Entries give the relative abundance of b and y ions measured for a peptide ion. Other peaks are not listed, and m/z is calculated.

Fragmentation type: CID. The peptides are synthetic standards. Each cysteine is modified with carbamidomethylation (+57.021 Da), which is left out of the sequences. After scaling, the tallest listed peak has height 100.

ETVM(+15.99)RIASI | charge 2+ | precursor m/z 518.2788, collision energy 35
219.134 → 100.0 "y2"
231.098 → 2.8 "b2"
280.182 → 0.1 "y5^2"
290.171 → 18.8 "y3"
317.155 → 0.1 "b5^2"
330.166 → 2.0 "b3"
353.699 → 0.9 "y6^2"
373.697 → 1.6 "b6^2"
403.234 → 29.4 "y7^2"
403.255 → 29.4 "y4"
409.215 → 9.4 "b7^2"
452.731 → 53.1 "b8^2"
477.201 → 23.0 "b4"
559.356 → 38.3 "y5"
633.302 → 5.6 "b5"
706.392 → 19.1 "y6"
746.387 → 27.7 "b6"
805.460 → 12.7 "y7"
817.424 → 76.9 "b7"
904.456 → 11.5 "b8"
906.508 → 0.6 "y8"

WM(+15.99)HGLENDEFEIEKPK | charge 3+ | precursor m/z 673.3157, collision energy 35
236.094 → 2.5 "b3^2"
244.166 → 8.4 "y2"
251.155 → 2.3 "y4^2"
307.697 → 4.7 "y5^2"
321.147 → 1.4 "b5^2"
334.122 → 12.7 "b2"
372.219 → 23.2 "y6^2"
372.261 → 23.2 "y3"
445.753 → 17.4 "y7^2"
471.181 → 9.4 "b3"
500.203 → 10.9 "b8^2"
501.303 → 24.3 "y4"
510.274 → 17.6 "y8^2"
528.202 → 9.4 "b4"
564.724 → 9.2 "b9^2"
567.787 → 8.9 "y9^2"
614.387 → 33.3 "y5"
624.809 → 13.3 "y10^2"
641.286 → 46.0 "b5"
689.330 → 4.0 "y11^2"
702.780 → 6.3 "b11^2"
743.430 → 20.3 "y6"
745.872 → 8.0 "y12^2"
759.322 → 14.0 "b12^2"
770.329 → 7.1 "b6"
774.383 → 30.0 "y13^2"
823.843 → 6.4 "b13^2"
842.912 → 100.0 "y14^2"
884.372 → 5.3 "b7"
887.891 → 14.8 "b14^2"
890.498 → 18.3 "y7"
916.430 → 8.9 "y15^2"
936.417 → 11.3 "b15^2"
999.399 → 7.2 "b8"
1019.541 → 2.2 "y8"
1128.442 → 6.5 "b9"
1134.568 → 3.2 "y9"
1248.611 → 1.9 "y10"
1275.510 → 1.1 "b10"
1377.653 → 0.2 "y11"
1404.552 → 0.8 "b11"
1517.637 → 0.9 "b12"
1646.679 → 1.3 "b13"

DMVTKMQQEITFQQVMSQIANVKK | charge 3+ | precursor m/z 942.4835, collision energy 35
275.208 → 1.3 "y2"
288.147 → 0.6 "b5^2"
346.143 → 4.2 "b3"
374.276 → 5.1 "y3"
444.269 → 3.2 "y8^2"
447.191 → 4.9 "b4"
488.319 → 9.2 "y4"
509.789 → 2.4 "y9^2"
546.247 → 4.9 "b9^2"
559.324 → 12.6 "y10^2"
559.356 → 12.6 "y5"
575.286 → 7.4 "b5"
623.353 → 7.0 "y11^2"
672.440 → 8.3 "y6"
687.382 → 8.7 "y12^2"
706.326 → 10.6 "b6"
726.847 → 7.2 "b12^2"
800.499 → 15.3 "y7"
811.440 → 26.6 "y14^2"
834.385 → 12.0 "b7"
854.905 → 16.7 "b14^2"
887.531 → 30.5 "y8"
904.440 → 68.7 "b15^2"
962.443 → 9.6 "b8"
996.533 → 24.0 "y17^2"
1013.476 → 6.7 "b17^2"
1018.571 → 34.4 "y9"
1060.562 → 20.3 "y18^2"
1077.505 → 13.5 "b18^2"
1091.486 → 14.4 "b9"
1117.640 → 37.5 "y10"
1126.082 → 49.9 "y19^2"
1134.047 → 8.6 "b19^2"
1169.566 → 26.9 "b20^2"
1190.130 → 11.7 "y20^2"
1204.570 → 22.9 "b10"
1226.587 → 18.5 "b21^2"
1240.654 → 25.5 "y21^2"
1245.698 → 100.0 "y11"
1305.618 → 9.1 "b11"
1340.169 → 13.2 "b23^2"
1355.708 → 7.3 "y23^2"
1373.757 → 6.1 "y12"
1452.686 → 8.7 "b12"
1520.825 → 3.1 "y13"
1580.745 → 3.5 "b13"
1621.873 → 3.3 "y14"
1708.803 → 0.3 "b14"
1734.957 → 0.1 "y15"
1807.872 → 1.7 "b15"
1938.912 → 0.2 "b16"

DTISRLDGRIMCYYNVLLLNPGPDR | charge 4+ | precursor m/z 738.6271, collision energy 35
217.082 → 0.1 "b2"
271.140 → 6.9 "y5^2"
287.153 → 0.7 "b5^2"
290.146 → 0.8 "y2"
328.162 → 3.6 "y6^2"
330.166 → 0.5 "b3"
376.544 → 1.1 "b10^3"
384.704 → 2.6 "y7^2"
387.199 → 6.8 "y3"
401.209 → 6.8 "b7^2"
417.198 → 0.5 "b4"
420.224 → 0.4 "b11^3"
441.246 → 3.0 "y8^2"
444.220 → 6.5 "y4"
473.567 → 1.5 "b12^3"
497.788 → 1.9 "y9^2"
527.922 → 1.4 "b13^3"
541.273 → 85.0 "y5"
547.322 → 1.5 "y10^2"
564.312 → 2.6 "b10^2"
573.299 → 4.2 "b5"
582.276 → 2.4 "b14^3"
604.343 → 2.9 "y11^2"
620.291 → 12.2 "b15^3"
629.832 → 6.7 "b11^2"
653.313 → 54.5 "b16^3"
655.316 → 45.7 "y6"
685.875 → 10.3 "y12^2"
686.383 → 10.3 "b6"
698.692 → 5.0 "y17^3"
709.848 → 7.6 "b12^2"
717.699 → 15.0 "y18^3"
768.400 → 23.1 "y7"
791.379 → 5.9 "b13^2"
793.736 → 4.2 "y20^3"
801.410 → 9.1 "b7"
804.412 → 5.4 "b20^3"
845.770 → 2.9 "y21^3"
847.422 → 2.8 "y14^2"
855.770 → 5.5 "b22^3"
858.432 → 2.8 "b8"
872.911 → 5.2 "b14^2"
874.781 → 4.8 "y22^3"
881.484 → 13.4 "y8"
912.476 → 4.5 "y23^3"
912.942 → 4.5 "y15^2"
929.932 → 26.8 "b15^2"
946.158 → 0.9 "y24^3"
969.484 → 2.0 "y16^2"
979.467 → 62.0 "b16^2"
994.568 → 5.0 "y9"
1014.533 → 2.4 "b9"
1036.009 → 85.4 "b17^2"
1047.535 → 0.5 "y17^2"
1092.551 → 100.0 "b18^2"
1093.636 → 26.4 "y10"
1127.617 → 0.9 "b10"
1133.559 → 0.4 "y19^2"
1149.093 → 15.5 "b19^2"
1206.114 → 17.3 "b20^2"
1254.641 → 0.3 "b21^2"
1268.152 → 0.2 "y21^2"
1311.668 → 0.2 "y22^2"
1331.678 → 0.1 "b23^2"
1418.688 → 0.1 "b12"
1418.734 → 0.1 "y24^2"

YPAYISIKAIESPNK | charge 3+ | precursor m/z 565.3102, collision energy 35
223.124 → 0.3 "y4^2"
261.123 → 9.0 "b2"
261.156 → 9.0 "y2"
332.160 → 6.7 "b3"
344.187 → 1.3 "y6^2"
358.208 → 3.6 "y3"
379.706 → 2.1 "y7^2"
443.753 → 4.9 "y8^2"
445.241 → 13.5 "y4"
495.224 → 2.7 "b4"
500.295 → 6.4 "y9^2"
504.282 → 3.7 "b9^2"
543.811 → 39.8 "y10^2"
560.824 → 0.8 "b10^2"
574.283 → 7.5 "y5"
600.353 → 18.2 "y11^2"
608.308 → 6.1 "b5"
625.345 → 1.2 "b11^2"
681.885 → 18.0 "y12^2"
687.367 → 11.3 "y6"
695.340 → 3.2 "b6"
717.387 → 100.0 "b13^2"
717.404 → 100.0 "y13^2"
758.404 → 15.9 "y7"
765.930 → 79.5 "y14^2"
774.409 → 10.0 "b14^2"
808.424 → 3.5 "b7"
886.499 → 4.1 "y8"
936.519 → 2.7 "b8"
999.583 → 0.8 "y9"
1007.556 → 0.9 "b9"
1086.615 → 2.3 "y10"
1199.699 → 0.3 "y11"
1249.683 → 0.5 "b11"
1336.715 → 0.1 "b12"

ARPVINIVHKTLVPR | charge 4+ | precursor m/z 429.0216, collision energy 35
136.589 → 1.4 "y2^2"
175.119 → 9.7 "y1"
186.124 → 1.9 "y3^2"
228.146 → 15.3 "b2"
238.494 → 0.8 "y6^3"
269.179 → 13.1 "b5^2"
272.172 → 35.7 "y2"
284.180 → 10.5 "y7^3"
293.190 → 3.1 "y5^2"
325.198 → 5.2 "b3"
326.200 → 29.3 "b6^2"
334.207 → 0.9 "b9^3"
354.898 → 10.0 "y9^3"
357.237 → 10.6 "y6^2"
371.240 → 26.8 "y3"
382.742 → 28.1 "b7^2"
392.912 → 45.4 "y10^3"
424.267 → 7.7 "b4"
425.767 → 0.1 "y7^2"
430.607 → 0.2 "y11^3"
432.277 → 1.2 "b8^2"
448.282 → 3.6 "b12^3"
463.629 → 2.9 "y12^3"
475.301 → 100.0 "y8^2"
481.305 → 7.9 "b13^3"
484.324 → 14.2 "y4"
495.980 → 6.4 "y13^3"
500.806 → 14.3 "b9^2"
513.656 → 33.7 "b14^3"
531.843 → 37.2 "y9^2"
537.351 → 37.9 "b5"
564.854 → 28.4 "b10^2"
585.372 → 25.3 "y5"
588.864 → 84.2 "y10^2"
615.378 → 4.7 "b11^2"
645.406 → 4.9 "y11^2"
651.394 → 40.1 "b6"
713.467 → 9.5 "y6"
721.454 → 1.6 "b13^2"
743.467 → 0.7 "y13^2"
764.478 → 6.4 "b7"
821.517 → 0.1 "y14^2"
850.526 → 1.1 "y7"
863.546 → 0.8 "b8"
949.594 → 0.3 "y8"
1000.605 → 0.2 "b9"

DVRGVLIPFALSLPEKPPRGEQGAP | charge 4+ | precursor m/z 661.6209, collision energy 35
186.106 → 0.1 "b3^2"
187.108 → 0.2 "y2"
215.103 → 1.0 "b2"
244.129 → 0.4 "y3"
264.150 → 0.1 "b5^2"
320.692 → 0.7 "b6^2"
346.189 → 0.1 "y10^3"
357.680 → 0.4 "y7^2"
371.204 → 0.6 "b3"
372.188 → 0.8 "y4"
377.235 → 3.5 "b7^2"
389.204 → 0.2 "y11^3"
406.206 → 0.3 "y8^2"
421.554 → 0.7 "y12^3"
425.761 → 1.5 "b8^2"
428.225 → 1.8 "b4"
454.733 → 0.6 "y9^2"
459.249 → 0.4 "y13^3"
488.260 → 0.8 "y14^3"
499.295 → 2.2 "b9^2"
518.780 → 4.0 "y10^2"
527.294 → 100.0 "b5"
534.814 → 6.0 "b10^2"
549.634 → 1.5 "y16^3"
558.252 → 1.4 "y6"
579.342 → 1.5 "b16^3"
583.302 → 2.4 "y11^2"
591.356 → 8.4 "b11^2"
611.693 → 2.9 "b17^3"
631.007 → 27.1 "y18^3"
631.828 → 47.1 "y12^2"
634.872 → 9.8 "b12^2"
640.378 → 9.3 "b6"
668.702 → 1.3 "y19^3"
688.370 → 4.6 "y13^2"
691.414 → 5.3 "b13^2"
706.397 → 0.2 "y20^3"
714.353 → 0.5 "y7"
715.084 → 0.8 "b20^3"
731.886 → 12.5 "y14^2"
739.419 → 0.9 "y21^3"
753.462 → 20.6 "b7"
758.099 → 1.6 "b21^3"
758.427 → 1.6 "y22^3"
788.428 → 5.7 "y15^2"
804.461 → 1.8 "b15^2"
810.460 → 0.5 "y23^3"
811.406 → 2.4 "y8"
823.947 → 4.9 "y16^2"
843.471 → 5.0 "b24^3"
850.515 → 1.3 "b8"
868.509 → 1.8 "b16^2"
897.481 → 3.9 "y17^2"
908.458 → 0.7 "y9"
946.007 → 12.8 "y18^2"
965.562 → 0.4 "b18^2"
997.583 → 0.8 "b9"
1002.549 → 0.1 "y19^2"
1036.553 → 0.4 "y10"
1043.612 → 0.2 "b19^2"
1068.620 → 1.4 "b10"
1108.625 → 1.5 "y21^2"
1136.644 → 0.1 "b21^2"
1165.596 → 0.3 "y11"
1181.704 → 0.4 "b11"
1229.184 → 0.1 "b23^2"
1262.649 → 0.1 "y12"
1268.736 → 0.5 "b12"
1381.820 → 2.5 "b13"
1607.916 → 0.1 "b15"

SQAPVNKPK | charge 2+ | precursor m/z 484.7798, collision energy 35
147.113 → 8.4 "y1"
216.098 → 48.0 "b2"
244.166 → 16.4 "y2"
287.135 → 31.2 "b3"
293.190 → 1.3 "y5^2"
341.716 → 10.6 "y6^2"
372.261 → 6.9 "y3"
377.235 → 29.9 "y7^2"
384.188 → 7.0 "b4"
411.727 → 17.4 "b8^2"
441.264 → 19.6 "y8^2"
483.256 → 0.1 "b5"
486.303 → 0.4 "y4"
585.372 → 27.1 "y5"
597.299 → 31.8 "b6"
682.425 → 100.0 "y6"
725.394 → 5.9 "b7"
753.462 → 69.8 "y7"
822.447 → 7.6 "b8"
881.520 → 0.4 "y8"

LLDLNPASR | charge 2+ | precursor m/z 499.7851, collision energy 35
175.119 → 0.8 "y1"
215.624 → 0.1 "y4^2"
227.175 → 20.5 "b2"
262.151 → 3.4 "y2"
272.646 → 0.2 "y5^2"
329.188 → 0.1 "y6^2"
333.188 → 1.0 "y3"
342.202 → 20.3 "b3"
386.701 → 1.2 "y7^2"
430.241 → 43.3 "y4"
443.243 → 5.2 "y8^2"
455.286 → 10.1 "b4"
544.284 → 34.2 "y5"
569.329 → 16.5 "b5"
657.368 → 17.8 "y6"
666.382 → 0.4 "b6"
737.419 → 1.2 "b7"
772.395 → 100.0 "y7"
824.451 → 0.8 "b8"
885.479 → 3.8 "y8"

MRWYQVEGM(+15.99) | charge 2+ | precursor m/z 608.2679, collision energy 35
223.075 → 31.8 "y2"
288.149 → 6.4 "b2"
352.117 → 27.1 "y3"
432.713 → 1.5 "b6^2"
451.186 → 40.2 "y4"
474.228 → 5.1 "b3"
497.234 → 0.9 "b7^2"
525.745 → 10.8 "b8^2"
542.748 → 1.4 "y8^2"
579.244 → 23.7 "y5"
637.292 → 26.3 "b4"
742.308 → 4.8 "y6"
765.350 → 56.9 "b5"
864.419 → 100.0 "b6"
928.387 → 13.4 "y7"
993.461 → 75.2 "b7"
1050.483 → 23.1 "b8"
1084.488 → 1.1 "y8"

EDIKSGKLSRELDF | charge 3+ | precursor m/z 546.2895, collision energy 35
166.086 → 16.4 "y1"
245.077 → 19.0 "b2"
281.113 → 15.9 "y2"
287.148 → 0.2 "b5^2"
340.174 → 3.6 "y5^2"
358.161 → 6.9 "b3"
379.706 → 1.1 "b7^2"
394.197 → 2.1 "y3"
436.248 → 4.5 "b8^2"
440.232 → 20.7 "y7^2"
504.280 → 4.1 "y8^2"
523.240 → 9.8 "y4"
532.790 → 8.1 "y9^2"
557.814 → 11.0 "b10^2"
573.288 → 1.5 "b5"
576.306 → 40.4 "y10^2"
622.336 → 4.6 "b11^2"
630.309 → 3.0 "b6"
640.354 → 41.6 "y11^2"
678.878 → 13.7 "b12^2"
679.341 → 18.3 "y5"
696.896 → 54.3 "y12^2"
736.391 → 100.0 "b13^2"
754.409 → 4.6 "y13^2"
758.404 → 7.3 "b7"
766.373 → 32.5 "y6"
871.488 → 2.3 "b8"
879.457 → 19.5 "y7"
958.520 → 0.1 "b9"
1007.552 → 0.1 "y8"
1064.573 → 0.1 "y9"
1114.621 → 0.6 "b10"
1151.605 → 0.6 "y10"

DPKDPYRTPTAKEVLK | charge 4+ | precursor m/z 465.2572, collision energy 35
147.113 → 0.5 "y1"
171.095 → 0.1 "b3^2"
206.139 → 0.1 "y5^3"
213.087 → 0.2 "b2"
229.818 → 0.1 "y6^3"
260.197 → 0.2 "y2"
263.501 → 0.1 "y7^3"
277.134 → 0.1 "b5^2"
295.852 → 0.1 "y8^3"
308.705 → 0.3 "y5^2"
325.163 → 0.1 "b8^3"
329.534 → 0.1 "y9^3"
341.182 → 4.6 "b3"
344.224 → 0.2 "y6^2"
357.514 → 0.1 "b9^3"
359.265 → 0.4 "y3"
381.568 → 0.1 "y10^3"
391.196 → 0.1 "b10^3"
394.747 → 0.2 "y7^2"
414.875 → 0.1 "b11^3"
436.717 → 100.0 "b7^2"
443.274 → 0.3 "y8^2"
456.209 → 7.8 "b4"
457.574 → 1.7 "b12^3"
468.273 → 3.5 "y12^3"
487.241 → 0.1 "b8^2"
488.308 → 0.9 "y4"
493.798 → 0.1 "y9^2"
500.588 → 0.1 "b13^3"
506.616 → 1.4 "y13^3"
533.611 → 0.4 "b14^3"
549.314 → 1.1 "y14^3"
553.262 → 0.1 "b5"
571.305 → 1.2 "b15^3"
571.848 → 1.2 "y10^2"
581.665 → 1.0 "y15^3"
586.291 → 0.1 "b10^2"
616.403 → 0.4 "y5"
621.809 → 0.4 "b11^2"
653.380 → 0.7 "y11^2"
685.857 → 0.1 "b12^2"
687.440 → 0.3 "y6"
716.325 → 0.2 "b6"
750.378 → 0.1 "b13^2"
759.420 → 0.2 "y13^2"
788.488 → 0.2 "y7"
823.467 → 0.1 "y14^2"
872.426 → 0.1 "b7"
885.540 → 0.1 "y8"
986.588 → 0.1 "y9"
1142.689 → 0.1 "y10"